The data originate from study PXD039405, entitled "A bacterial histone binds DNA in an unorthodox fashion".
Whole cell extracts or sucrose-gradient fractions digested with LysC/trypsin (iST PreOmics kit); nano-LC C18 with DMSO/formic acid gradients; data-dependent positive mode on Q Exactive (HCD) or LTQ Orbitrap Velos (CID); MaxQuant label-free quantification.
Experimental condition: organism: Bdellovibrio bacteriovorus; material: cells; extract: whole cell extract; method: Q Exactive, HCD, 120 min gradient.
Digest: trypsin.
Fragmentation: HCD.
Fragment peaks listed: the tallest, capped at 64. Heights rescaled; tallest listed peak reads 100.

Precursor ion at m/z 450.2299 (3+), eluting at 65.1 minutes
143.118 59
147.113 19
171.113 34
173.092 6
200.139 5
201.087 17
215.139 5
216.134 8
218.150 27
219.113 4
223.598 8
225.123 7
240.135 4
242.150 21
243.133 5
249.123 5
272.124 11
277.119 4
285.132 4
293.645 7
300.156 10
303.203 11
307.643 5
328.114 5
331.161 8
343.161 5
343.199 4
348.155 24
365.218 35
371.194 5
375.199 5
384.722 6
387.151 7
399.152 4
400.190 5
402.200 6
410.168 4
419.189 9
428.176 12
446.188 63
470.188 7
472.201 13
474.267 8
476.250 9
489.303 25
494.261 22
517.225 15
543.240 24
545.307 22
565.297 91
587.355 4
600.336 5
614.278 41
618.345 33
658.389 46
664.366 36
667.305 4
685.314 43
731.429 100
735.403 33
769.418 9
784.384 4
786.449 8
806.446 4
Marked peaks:
ion	m/z
y1 +K	147.113
y2 +A	218.150
y3 +F	365.218
y4 +E	494.261
y5 +A	565.297
y6 +V	664.366
y7 +A	735.403
y8 +A	806.446
b2 +SK	216.134
b3 +D	331.161
b4 +D	446.188
b4^2+	223.598
b5 +P	543.240
b5^2+	272.124
b6 +A	614.278
b6^2+	307.643
b7 +A	685.314
b7^2+	343.161
b8 +V	784.384
y2-H2O	200.139
y4-H2O	476.250
b4-H2O	428.176
b7-H2O	667.305
int(AV-CO)	143.118
int(AV)	171.113
int(AE-CO)	173.092
int(AE)	201.087
int(FA)	219.113
int(PAA)	240.135
int(AAV)	242.150
int(EF-CO)	249.123
int(EF)	277.119
int(VAE)	300.156
int(DDP)	328.114
int(AEF)	348.155
int(AVAE)	371.194
int(DDPA)	399.152
int(AEFA)	419.189
Peptide: SKDDPAAVAEFAK (prob. 99%)
Molecular formula: C59H93N15O21
Matched intensity: 66%
From protein: Cytochrome c domain-containing protein (Bd0284, Q6MR17)
Protein's organism: Bdellovibrio bacteriovorus
Measured neutral mass: 1347.668 Da